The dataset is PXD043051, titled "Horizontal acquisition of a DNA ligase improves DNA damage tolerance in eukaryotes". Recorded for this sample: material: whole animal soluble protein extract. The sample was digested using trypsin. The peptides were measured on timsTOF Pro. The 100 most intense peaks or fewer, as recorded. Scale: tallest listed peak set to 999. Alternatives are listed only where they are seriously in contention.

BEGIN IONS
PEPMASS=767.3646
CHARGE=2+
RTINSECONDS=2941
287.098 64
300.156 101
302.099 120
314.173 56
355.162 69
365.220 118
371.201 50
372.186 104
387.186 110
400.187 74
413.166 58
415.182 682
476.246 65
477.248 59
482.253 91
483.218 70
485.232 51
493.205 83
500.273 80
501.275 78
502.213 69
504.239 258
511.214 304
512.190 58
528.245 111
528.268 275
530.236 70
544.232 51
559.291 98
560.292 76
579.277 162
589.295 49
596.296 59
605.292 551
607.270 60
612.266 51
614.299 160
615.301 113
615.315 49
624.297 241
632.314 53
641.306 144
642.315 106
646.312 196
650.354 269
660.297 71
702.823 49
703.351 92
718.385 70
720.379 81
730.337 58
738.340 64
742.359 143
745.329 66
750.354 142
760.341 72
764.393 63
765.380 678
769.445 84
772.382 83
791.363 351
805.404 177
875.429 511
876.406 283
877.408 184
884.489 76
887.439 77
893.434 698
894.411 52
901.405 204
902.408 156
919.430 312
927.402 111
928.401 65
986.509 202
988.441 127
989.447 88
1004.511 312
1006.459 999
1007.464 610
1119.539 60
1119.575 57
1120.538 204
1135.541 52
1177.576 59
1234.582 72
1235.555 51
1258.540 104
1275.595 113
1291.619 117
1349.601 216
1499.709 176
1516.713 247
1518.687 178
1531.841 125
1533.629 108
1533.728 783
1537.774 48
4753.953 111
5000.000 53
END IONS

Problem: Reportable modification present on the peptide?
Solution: None to report.

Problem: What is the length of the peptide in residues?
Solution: 13 residues long.

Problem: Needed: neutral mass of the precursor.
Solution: 1532.715 Da, where the mass equals 2 times (m/z − 1.00728).

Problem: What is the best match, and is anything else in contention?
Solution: {"LADDISQWTNQDK": "confident"}

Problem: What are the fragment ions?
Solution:
300.156,b3
302.099,ADD internal
372.186,y3-H2O
387.186,y6-H2O++
415.182,b4
500.273,a5
504.239,y4
528.268,b5
530.236,QWTN internal
605.292,y5
791.363,y6
901.405,y7-H2O
902.408,y7-H2O isotope
919.430,y7
988.441,y8-H2O
989.447,y8-H2O isotope
1006.459,y8
1007.464,y8 isotope
1119.539,y9
1234.582,y10
1349.601,y11
1533.728,precursor

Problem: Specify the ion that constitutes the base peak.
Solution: Ion y8 is the peak at m/z 1006.459: the last 8 residues (SQWTNQDK), charge 1+.

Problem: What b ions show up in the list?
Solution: b3, b4 and b5.

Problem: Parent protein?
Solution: Uncharacterized protein (IZO911_LOCUS24521, A0A814URS0, Adineta steineri), residues 125 to 137 (other genes whose proteins hold it: 2).